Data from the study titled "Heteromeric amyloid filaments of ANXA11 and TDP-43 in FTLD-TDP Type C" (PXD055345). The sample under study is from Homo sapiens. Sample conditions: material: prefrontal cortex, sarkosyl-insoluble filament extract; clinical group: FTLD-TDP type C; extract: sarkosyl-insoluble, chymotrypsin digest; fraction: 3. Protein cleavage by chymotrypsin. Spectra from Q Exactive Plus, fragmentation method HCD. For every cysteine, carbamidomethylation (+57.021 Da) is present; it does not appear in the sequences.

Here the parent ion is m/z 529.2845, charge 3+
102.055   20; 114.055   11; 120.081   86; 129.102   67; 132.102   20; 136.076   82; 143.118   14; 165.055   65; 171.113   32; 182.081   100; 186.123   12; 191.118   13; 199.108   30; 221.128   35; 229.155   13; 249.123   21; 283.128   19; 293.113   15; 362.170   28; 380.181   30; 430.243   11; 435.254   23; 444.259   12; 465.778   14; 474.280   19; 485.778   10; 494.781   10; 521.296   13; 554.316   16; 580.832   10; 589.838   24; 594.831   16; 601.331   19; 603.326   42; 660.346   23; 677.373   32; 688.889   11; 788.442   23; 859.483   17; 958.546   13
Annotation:
182.081,y1+ +Y
283.128,y2+ +T
380.181,y3+ +P
474.280,b4+
603.326,b5+ +E
660.346,b6+ +G
788.442,b7+ +K
444.259,b8++ +V
494.781,b9++ +T
362.170,y3-H2O+
435.254,b8-H2O++
485.778,b9-H2O++
594.831,b11-H2O++
171.113,internal-PT-CO
186.123,internal-GK
199.108,internal-PT
221.128,internal-TF-CO
249.123,internal-TF
102.055,imm E
120.081,imm F
136.076,imm Y
Candidate: RGFLEGKVTFAPTY [very high]
PTMs: none
Calculated monoisotopic mass: 1584.8300 Da
Mass error: +1.0 ppm
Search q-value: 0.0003
Taxon: Homo sapiens
Observed mass: 1584.832 Da
Stretches of unproven order: R1-L4, F10-A11